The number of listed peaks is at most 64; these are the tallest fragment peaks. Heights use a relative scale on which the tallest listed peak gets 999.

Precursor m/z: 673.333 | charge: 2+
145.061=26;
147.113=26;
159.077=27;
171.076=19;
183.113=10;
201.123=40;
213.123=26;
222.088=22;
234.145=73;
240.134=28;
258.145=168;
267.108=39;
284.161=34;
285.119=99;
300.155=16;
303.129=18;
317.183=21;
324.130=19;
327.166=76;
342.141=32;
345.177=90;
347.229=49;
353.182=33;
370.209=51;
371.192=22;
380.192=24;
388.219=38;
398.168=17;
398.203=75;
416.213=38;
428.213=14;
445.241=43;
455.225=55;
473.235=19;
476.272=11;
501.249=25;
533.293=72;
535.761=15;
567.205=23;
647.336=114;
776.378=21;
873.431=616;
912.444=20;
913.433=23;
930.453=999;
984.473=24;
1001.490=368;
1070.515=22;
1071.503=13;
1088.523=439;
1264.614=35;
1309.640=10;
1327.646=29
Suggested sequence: SGLSAGPENGELSK
Reliability: confident
Lower-ranked matches: none found
PTMs: none | Chemical formula: C55H92N16O23 | Share of listed intensity explained: 87% | Protein match: Signal recognition particle receptor subunit alpha (Srpra, Q9DBG7) | Protein positions: 192-205 | Organism: Mus musculus | Observed mass: 1344.651 Da | Stretches of unproven order: S1-G2
Peak annotations:
mz,ion
147.113,y1
234.145,y2
347.229,y3
476.272,y4
533.293,y5
647.336,y6
776.378,y7
873.431,y8
930.453,y9
1001.490,y10
501.249,y10^2+
1088.523,y11
145.061,b2
258.145,b3
345.177,b4
416.213,b5
473.235,b6
428.213,y8-H2O^2+
912.444,y9-H2O
913.433,y9-NH3
1070.515,y11-H2O
1071.503,y11-NH3
535.761,y11-H2O^2+
240.134,b3-H2O
327.166,b4-H2O
398.203,b5-H2O
455.225,b6-H2O
317.183,a4
388.219,a5
445.241,a6
159.077,int. SA
183.113,int. LS-H2O
201.123,int. LS
300.155,int. GEL
398.168,int. GPEN

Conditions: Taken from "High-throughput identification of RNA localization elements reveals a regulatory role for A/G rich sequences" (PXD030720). Organism(s): Mus musculus. Conditions of this sample: material: RNA pull-down eluate from differentiated neuronal cell lysate; extract: desthiobiotinylated RNA affinity purification. Peptides were produced with trypsin as the protease. The instrument in this experiment was Q Exactive HF. Multiply charged fragments may be listed at their singly charged m/z, since the data were charge-deconvoluted.